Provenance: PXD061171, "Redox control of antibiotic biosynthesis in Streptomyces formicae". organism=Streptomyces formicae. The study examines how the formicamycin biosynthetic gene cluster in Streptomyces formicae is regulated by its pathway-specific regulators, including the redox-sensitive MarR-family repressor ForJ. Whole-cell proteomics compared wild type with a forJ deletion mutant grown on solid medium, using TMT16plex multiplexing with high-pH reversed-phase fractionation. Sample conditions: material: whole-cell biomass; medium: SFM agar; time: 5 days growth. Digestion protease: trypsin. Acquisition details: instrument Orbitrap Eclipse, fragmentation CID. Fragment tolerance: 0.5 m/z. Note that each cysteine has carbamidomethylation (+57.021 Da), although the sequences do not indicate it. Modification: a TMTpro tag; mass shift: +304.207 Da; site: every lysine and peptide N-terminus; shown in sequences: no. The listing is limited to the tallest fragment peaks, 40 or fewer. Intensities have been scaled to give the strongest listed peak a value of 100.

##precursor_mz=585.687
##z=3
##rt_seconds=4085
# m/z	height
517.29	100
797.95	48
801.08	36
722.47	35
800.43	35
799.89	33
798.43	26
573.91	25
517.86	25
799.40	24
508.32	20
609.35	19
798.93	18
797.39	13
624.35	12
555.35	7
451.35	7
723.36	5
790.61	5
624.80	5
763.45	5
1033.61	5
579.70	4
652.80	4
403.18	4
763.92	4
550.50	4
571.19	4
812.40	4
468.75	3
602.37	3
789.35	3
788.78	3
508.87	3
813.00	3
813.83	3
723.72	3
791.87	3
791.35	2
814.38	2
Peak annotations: 451.35 -> y1+ +K, 508.32 -> y2+ +G, 609.35 -> y3+ +T, 722.47 -> y4+ +L, 403.18 -> b4++, 1033.61 -> b6+ +LD, 517.29 -> b6++, 573.91 -> b7++ +L, 624.35 -> b8++ +T, 652.80 -> b9++ +G, 723.36 -> y4+ M+1
Proposed peptide: RLACLDLTGK
Probability correct: 99%
Mods: only the fixed ones; Molecular formula: C64[13C]14H137N17[15N]4O21S; Calculated monoisotopic mass: 1754.0370 Da; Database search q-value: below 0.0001; Protein: TolB protein (KY5_0227c, A0A291Q171); Location: 464-473; Taxon: Streptomyces formicae; Precursor neutral mass: 1754.039 Da